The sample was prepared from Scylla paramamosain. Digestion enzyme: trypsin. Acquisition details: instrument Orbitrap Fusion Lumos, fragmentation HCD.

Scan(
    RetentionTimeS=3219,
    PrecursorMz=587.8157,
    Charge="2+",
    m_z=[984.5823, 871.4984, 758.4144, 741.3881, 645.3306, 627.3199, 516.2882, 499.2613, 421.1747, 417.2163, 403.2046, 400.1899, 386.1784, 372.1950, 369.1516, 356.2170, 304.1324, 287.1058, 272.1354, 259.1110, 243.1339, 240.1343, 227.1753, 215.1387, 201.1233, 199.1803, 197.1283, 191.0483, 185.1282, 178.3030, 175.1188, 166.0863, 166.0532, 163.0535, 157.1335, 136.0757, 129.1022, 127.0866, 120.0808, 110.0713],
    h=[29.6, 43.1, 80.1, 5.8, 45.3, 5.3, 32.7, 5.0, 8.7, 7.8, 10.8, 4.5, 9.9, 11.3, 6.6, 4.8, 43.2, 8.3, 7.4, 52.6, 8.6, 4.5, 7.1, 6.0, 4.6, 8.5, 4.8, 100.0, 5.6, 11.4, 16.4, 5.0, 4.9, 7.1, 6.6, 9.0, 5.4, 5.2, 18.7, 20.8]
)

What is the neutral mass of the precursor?
1173.617 Da, which is the difference m/z − 1.00728 multiplied by 2.

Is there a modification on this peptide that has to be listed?
Yes, it carries carbamylation on the N-terminus and oxidation on M1.

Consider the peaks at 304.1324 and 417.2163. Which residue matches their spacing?
The step is 113.0839; leucine or isoleucine (L/I) has residue mass 113.0841 and matches it.

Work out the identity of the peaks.
y1+ +R (175.1188); y3+ +NN (403.2046); y4+ +I (516.2882); y5+ +E (645.3306); y6+ +L (758.4144); y7+ +L (871.4984); y8+ +I (984.5823); b1+ +(carb)-M(ox) (191.0483); b2+ +I (304.1324); b3+ +L (417.2163); y2-NH3+ (272.1354); y3-NH3+ (386.1784); y4-NH3+ (499.2613); y5-H2O+ (627.3199); y6-NH3+ (741.3881); b2-CH4SO+ (240.1343); a1+ (163.0535); internal-IL-CO (199.1803); internal-LE-CO (215.1387); internal-IL (227.1753); internal-LE (243.1339); internal-LLE (356.2170)

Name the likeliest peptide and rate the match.
(carb)-M(ox)ILLEINNR - probable

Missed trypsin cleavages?
Count: 0.

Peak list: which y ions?
y1, y3, y4, y5, y6, y7 and y8.

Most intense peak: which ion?
Peak at m/z 191.0483, assigned b1+: the first residue (M), charge 1+.

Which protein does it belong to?
Arp2/3 complex 34 kDa subunit (O3P69_000366, A0AAW0UVU9), residues 1 to 9.